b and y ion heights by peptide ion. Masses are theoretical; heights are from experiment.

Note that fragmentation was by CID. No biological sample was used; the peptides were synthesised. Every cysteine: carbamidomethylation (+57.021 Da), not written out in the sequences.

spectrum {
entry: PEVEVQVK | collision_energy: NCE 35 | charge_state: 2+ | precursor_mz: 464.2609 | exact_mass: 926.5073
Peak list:
147.113[4%] = y1
227.103[45%] = b2
246.181[5%] = y2
326.171[13%] = b3
374.240[4%] = y3
455.214[36%] = b4
473.308[13%] = y4
554.282[4%] = b5
602.351[33%] = y5
682.341[6%] = b6
701.419[100%] = y6
781.409[5%] = b7
830.462[20%] = y7
}

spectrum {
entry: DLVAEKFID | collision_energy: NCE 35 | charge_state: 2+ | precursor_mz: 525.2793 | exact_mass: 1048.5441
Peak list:
229.118[42%] = b2
247.129[7%] = y2
261.650[4%] = y4++
328.187[39%] = b3
394.197[4%] = y3
399.224[11%] = b4
402.219[2%] = b7++
411.224[26%] = y7++
458.761[36%] = b8++
467.766[3%] = y8++
651.335[22%] = y5
656.361[7%] = b6
722.372[100%] = y6
803.430[32%] = b7
821.440[56%] = y7
916.514[53%] = b8
}

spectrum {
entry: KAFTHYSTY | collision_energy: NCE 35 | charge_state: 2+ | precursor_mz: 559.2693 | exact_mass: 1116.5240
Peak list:
182.081[15%] = y1
200.139[3%] = b2
283.129[37%] = y2
293.161[3%] = b5++
335.645[3%] = y5++
347.208[7%] = b3
370.161[8%] = y3
374.692[13%] = b6++
386.169[3%] = y6++
418.208[17%] = b7++
448.255[8%] = b4
459.703[69%] = y7++
468.732[100%] = b8++
533.224[18%] = y4
585.314[48%] = b5
670.283[18%] = y5
748.378[56%] = b6
771.331[14%] = y6
835.410[44%] = b7
918.399[24%] = y7
936.457[17%] = b8
989.436[34%] = y8
}

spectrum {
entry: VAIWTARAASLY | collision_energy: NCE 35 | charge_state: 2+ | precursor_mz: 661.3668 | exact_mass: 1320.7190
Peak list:
284.197[5%] = b3
295.165[15%] = y2
376.208[3%] = y7++
382.197[27%] = y3
426.732[1%] = y8++
435.253[3%] = b8++
453.234[5%] = y4
470.276[8%] = b4
514.288[27%] = b10++
519.772[5%] = y9++
524.271[8%] = y5
571.324[76%] = b5
576.314[21%] = y10++
611.833[6%] = y11++
642.361[8%] = b6
680.373[10%] = y6
751.410[16%] = y7
798.462[15%] = b7
852.457[22%] = y8
869.499[11%] = b8
940.536[100%] = b9
1027.568[43%] = b10
1038.537[21%] = y9
1140.652[21%] = b11
1151.621[4%] = y10
}

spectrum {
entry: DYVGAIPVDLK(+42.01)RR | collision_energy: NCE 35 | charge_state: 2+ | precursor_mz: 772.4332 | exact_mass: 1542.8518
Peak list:
279.098[1%] = b2
435.187[1%] = b4
463.283[8%] = y7++
506.225[8%] = b5
519.825[3%] = y8++
555.343[2%] = y9++
583.854[4%] = y10++
614.410[26%] = y4
619.309[6%] = b6
633.388[3%] = y11++
714.920[100%] = y12++
729.437[1%] = y5
815.430[2%] = b8
925.558[6%] = y7
930.457[1%] = b9
1369.747[3%] = b12
}

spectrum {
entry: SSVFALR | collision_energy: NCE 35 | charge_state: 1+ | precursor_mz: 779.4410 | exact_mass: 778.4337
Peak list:
274.140[22%] = b3
288.203[41%] = y2
359.240[54%] = y3
421.208[39%] = b4
492.245[86%] = b5
506.309[49%] = y4
605.377[100%] = y5
692.409[32%] = y6
}

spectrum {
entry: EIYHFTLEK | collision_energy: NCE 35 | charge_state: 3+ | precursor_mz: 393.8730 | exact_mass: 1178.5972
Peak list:
147.113[11%] = y1
195.123[5%] = y3++
243.134[3%] = b2
276.155[11%] = y2
319.181[5%] = y5++
387.711[94%] = y6++
389.239[27%] = y3
469.243[100%] = y7++
490.287[5%] = y4
525.785[2%] = y8++
774.414[2%] = y6
}

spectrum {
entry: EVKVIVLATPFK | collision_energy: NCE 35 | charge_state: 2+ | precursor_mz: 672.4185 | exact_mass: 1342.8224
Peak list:
294.181[2%] = y2
357.213[7%] = b3
391.234[26%] = y3
456.282[21%] = b4
492.282[46%] = y4
558.363[55%] = y10++
563.319[24%] = y5
569.366[10%] = b5
599.366[2%] = b11++
607.897[55%] = y11++
676.403[10%] = y6
775.471[45%] = y7
781.518[6%] = b7
852.555[15%] = b8
888.555[100%] = y8
953.603[9%] = b9
987.624[50%] = y9
1115.719[7%] = y10
1197.724[3%] = b11
}

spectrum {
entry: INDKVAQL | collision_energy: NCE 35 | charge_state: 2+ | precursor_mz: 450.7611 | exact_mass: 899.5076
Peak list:
132.102[8%] = y1
228.134[40%] = b2
260.160[19%] = y2
285.666[1%] = b5++
321.184[3%] = b6++
331.198[14%] = y3
343.161[14%] = b3
385.214[100%] = b7++
394.219[21%] = y7++
430.266[12%] = y4
471.256[12%] = b4
558.361[14%] = y5
570.325[23%] = b5
641.362[47%] = b6
673.388[92%] = y6
769.420[67%] = b7
787.431[26%] = y7
}

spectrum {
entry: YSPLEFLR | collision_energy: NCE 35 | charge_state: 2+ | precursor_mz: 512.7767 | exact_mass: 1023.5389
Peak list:
251.103[10%] = b2
387.729[100%] = y6++
431.245[2%] = y7++
435.271[3%] = y3
461.239[1%] = b4
564.314[5%] = y4
590.282[2%] = b5
677.398[2%] = y5
774.451[32%] = y6
}